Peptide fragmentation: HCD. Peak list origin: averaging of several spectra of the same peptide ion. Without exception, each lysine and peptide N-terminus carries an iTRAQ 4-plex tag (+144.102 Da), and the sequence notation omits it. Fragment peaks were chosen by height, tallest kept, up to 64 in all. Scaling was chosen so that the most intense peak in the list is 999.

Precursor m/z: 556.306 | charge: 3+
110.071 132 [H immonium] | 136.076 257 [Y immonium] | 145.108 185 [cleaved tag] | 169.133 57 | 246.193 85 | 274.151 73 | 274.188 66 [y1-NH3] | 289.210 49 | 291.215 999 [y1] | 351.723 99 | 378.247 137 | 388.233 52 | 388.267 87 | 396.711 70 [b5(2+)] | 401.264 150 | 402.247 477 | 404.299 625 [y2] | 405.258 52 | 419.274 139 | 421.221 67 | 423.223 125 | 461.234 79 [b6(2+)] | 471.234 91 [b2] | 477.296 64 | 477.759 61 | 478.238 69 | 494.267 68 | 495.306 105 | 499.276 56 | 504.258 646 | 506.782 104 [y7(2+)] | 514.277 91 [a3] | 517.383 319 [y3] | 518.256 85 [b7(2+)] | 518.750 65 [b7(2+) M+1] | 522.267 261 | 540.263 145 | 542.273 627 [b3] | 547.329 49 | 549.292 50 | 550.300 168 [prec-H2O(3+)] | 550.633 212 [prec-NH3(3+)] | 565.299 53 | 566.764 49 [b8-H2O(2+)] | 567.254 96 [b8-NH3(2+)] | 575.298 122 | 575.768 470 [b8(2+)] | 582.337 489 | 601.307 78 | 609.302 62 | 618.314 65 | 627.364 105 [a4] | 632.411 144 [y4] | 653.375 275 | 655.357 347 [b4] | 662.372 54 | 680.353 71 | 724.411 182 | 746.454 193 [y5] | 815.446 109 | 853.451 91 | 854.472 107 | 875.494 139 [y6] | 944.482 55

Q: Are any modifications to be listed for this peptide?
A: No modifications to list.

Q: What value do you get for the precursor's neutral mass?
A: A neutral mass of 1665.896 Da follows from (m/z − 1.00728) × 3.

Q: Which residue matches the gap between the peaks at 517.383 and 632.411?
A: The gap amounts to 115.028; the matching residue is aspartate (D) at residue mass 115.027.

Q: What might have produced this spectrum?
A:
  YYALHENDIIK | 0.99

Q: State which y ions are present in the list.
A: y1, y2, y3, y4, y5, y6 and y7.

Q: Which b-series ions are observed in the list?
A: b2, b3, b4, b5, b6, b7 and b8.